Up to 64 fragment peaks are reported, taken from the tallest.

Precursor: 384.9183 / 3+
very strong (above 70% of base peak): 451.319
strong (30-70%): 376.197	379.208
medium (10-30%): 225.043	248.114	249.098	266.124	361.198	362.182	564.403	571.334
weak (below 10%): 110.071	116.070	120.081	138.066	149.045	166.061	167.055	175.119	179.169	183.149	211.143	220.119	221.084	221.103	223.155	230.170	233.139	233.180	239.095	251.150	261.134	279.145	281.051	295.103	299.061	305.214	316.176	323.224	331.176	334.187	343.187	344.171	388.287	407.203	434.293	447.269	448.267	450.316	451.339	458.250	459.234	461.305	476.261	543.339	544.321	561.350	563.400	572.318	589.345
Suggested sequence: QHLPLIK(tmtpro) (99%)
Modified residues: a TMTpro tag on K7; Calculated monoisotopic mass: 1151.7351 Da; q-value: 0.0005; Source protein: Fibrinogen alpha chain (FGA, P02671); Taxon: Homo sapiens; Measured neutral mass: 1151.733 Da; Stretches of unproven order: Q1-H2
Assigned peaks: 110.07 [immonium H], 183.15 [internal-LP-CO], 211.14 [internal-LP], 223.16 [internal-HL-CO], 248.11 [b2-H2O+], 249.10 [b2-NH3+], 251.15 [internal-HL], 266.12 [b2+], 305.21 [tag ion], 361.20 [b3-H2O+], 362.18 [b3-NH3+], 379.21 [b3+], 434.29 [y1-NH3+], 448.27 [a4+], 451.32 [y1+], 458.25 [b4-H2O+], 459.23 [b4-NH3+], 476.26 [b4+], 561.35 [a5+], 564.40 [y2+], 571.33 [b5-H2O+], 572.32 [b5-NH3+], 589.35 [b5+]

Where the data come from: Taxonomy: Homo sapiens. Proteolysis: trypsin. Data were collected with HCD fragmentation on Orbitrap Exploris 480.